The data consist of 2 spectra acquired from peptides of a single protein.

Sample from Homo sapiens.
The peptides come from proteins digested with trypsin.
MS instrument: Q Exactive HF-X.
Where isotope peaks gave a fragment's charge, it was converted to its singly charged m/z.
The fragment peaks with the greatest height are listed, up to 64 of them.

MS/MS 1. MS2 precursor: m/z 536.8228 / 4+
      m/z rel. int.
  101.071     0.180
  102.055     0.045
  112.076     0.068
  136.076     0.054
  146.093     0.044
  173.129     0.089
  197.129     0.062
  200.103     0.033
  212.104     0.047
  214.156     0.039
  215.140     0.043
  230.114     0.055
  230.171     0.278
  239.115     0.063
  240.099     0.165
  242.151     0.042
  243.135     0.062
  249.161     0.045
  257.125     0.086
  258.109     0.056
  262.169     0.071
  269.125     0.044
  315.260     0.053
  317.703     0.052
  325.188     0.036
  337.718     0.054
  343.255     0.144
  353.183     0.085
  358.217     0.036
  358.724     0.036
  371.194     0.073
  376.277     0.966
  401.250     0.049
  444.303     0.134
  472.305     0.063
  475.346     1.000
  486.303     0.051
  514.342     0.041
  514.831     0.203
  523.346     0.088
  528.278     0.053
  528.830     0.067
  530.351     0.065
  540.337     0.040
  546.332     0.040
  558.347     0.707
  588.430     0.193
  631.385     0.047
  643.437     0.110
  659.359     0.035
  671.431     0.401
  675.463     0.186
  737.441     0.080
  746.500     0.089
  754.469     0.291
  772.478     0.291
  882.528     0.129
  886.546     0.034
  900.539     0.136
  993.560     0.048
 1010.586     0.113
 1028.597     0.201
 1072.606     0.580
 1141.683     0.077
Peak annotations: {"376.28": "y1", "475.35": "y2", "588.43": "y3", "675.46": "y4", "746.50": "y5", "343.26": "b1", "444.30": "b2", "558.35": "b3", "671.43": "b4", "772.48": "b5", "900.54": "b6", "1028.60": "b7", "1141.68": "b8", "540.34": "b3-H2O", "754.47": "b5-H2O", "882.53": "b6-H2O", "1010.59": "b7-H2O", "315.26": "a1", "530.35": "a3", "643.44": "a4", "197.13": "LT-H2O internal", "200.10": "QA internal", "212.10": "TQ-H2O internal", "214.16": "QL-CO internal", "215.14": "LT internal", "230.11": "TQ internal", "240.10": "EQ-H2O internal", "242.15": "QL internal", "243.14": "LE internal", "257.13": "QQ internal", "258.11": "EQ internal", "353.18": "QLE-H2O internal", "371.19": "QLE internal", "101.07": "Imm-Q", "102.06": "Imm-E", "230.17": "intact tag"}
Peptide: [TMT6plex]-ITNLTQQLEQASIVK[TMT6plex]
Estimated probability: 0.99

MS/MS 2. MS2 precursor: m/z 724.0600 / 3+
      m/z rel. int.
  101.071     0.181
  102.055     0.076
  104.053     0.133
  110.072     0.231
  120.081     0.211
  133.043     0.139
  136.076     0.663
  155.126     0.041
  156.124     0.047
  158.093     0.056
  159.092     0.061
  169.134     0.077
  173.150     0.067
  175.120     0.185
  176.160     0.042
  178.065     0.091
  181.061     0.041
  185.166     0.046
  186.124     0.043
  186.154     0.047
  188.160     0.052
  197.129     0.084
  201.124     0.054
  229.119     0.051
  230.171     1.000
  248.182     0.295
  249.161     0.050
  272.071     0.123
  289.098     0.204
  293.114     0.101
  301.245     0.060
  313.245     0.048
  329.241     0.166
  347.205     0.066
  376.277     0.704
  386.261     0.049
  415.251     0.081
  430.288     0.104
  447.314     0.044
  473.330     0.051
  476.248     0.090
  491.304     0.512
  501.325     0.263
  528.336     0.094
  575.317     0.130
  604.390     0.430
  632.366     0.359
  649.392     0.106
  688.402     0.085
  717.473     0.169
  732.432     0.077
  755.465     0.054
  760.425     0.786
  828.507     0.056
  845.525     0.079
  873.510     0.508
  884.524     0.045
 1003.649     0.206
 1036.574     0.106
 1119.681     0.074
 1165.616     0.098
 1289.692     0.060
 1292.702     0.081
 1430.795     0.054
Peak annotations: {"376.28": "y1", "491.30": "y2", "604.39": "y3", "717.47": "y4", "845.53": "y5", "329.24": "b1", "430.29": "b2", "501.33": "b3", "632.37": "b4", "760.43": "b5", "873.51": "b6", "1036.57": "b7", "1165.62": "b8", "828.51": "y5-NH3", "301.25": "a1", "473.33": "a3", "732.43": "a5", "201.12": "ID-CO internal", "229.12": "ID internal", "289.10": "C[Carbamidomethyl]Q internal", "293.11": "YE internal", "101.07": "Imm-Q", "102.06": "Imm-E", "104.05": "Imm-M", "133.04": "Imm-C(cam)", "136.08": "Imm-Y", "230.17": "intact tag"}
Peptide: [TMT6plex]-VTAMQLYEC[Carbamidomethyl]QLIDK[TMT6plex]
Estimated probability: 0.99

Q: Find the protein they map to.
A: Desmoplakin (DSP, P15924).